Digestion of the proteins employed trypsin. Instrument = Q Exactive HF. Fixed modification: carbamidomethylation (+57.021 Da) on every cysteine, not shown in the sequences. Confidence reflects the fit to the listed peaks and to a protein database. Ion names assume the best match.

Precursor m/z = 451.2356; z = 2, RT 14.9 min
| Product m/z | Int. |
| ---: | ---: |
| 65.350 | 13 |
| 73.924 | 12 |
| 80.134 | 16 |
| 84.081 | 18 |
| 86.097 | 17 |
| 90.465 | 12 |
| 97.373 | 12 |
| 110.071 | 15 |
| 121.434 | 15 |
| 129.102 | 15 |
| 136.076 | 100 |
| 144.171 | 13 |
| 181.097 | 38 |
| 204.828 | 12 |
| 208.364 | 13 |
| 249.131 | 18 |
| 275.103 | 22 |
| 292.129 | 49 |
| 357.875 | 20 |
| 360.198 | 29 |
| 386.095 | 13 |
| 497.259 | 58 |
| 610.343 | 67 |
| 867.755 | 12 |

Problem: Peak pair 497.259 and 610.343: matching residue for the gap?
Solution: Gap of 113.084 observed, consistent with residue mass 113.084 for leucine or isoleucine (L/I).

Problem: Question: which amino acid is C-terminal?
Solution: Arginine, written R.

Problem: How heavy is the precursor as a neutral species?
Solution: Neutral mass: 900.457 Da; formula: (m/z − 1.00728) × 2.

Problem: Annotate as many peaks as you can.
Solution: 360.198: y3 +GQR | 497.259: y4 +H | 249.131: y4++ | 610.343: y5 +I | 292.129: b2 +YQ | 275.103: b2-NH3 | 86.097: immonium L/I | 110.071: immonium H | 136.076: immonium Y

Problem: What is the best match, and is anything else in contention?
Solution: YQIHGQR
ID confidence: confident
Lower-ranked matches: none close

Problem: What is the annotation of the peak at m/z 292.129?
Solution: m/z 292.129 is assigned as b2, that is, the first 2 residues (YQ), charge 1+.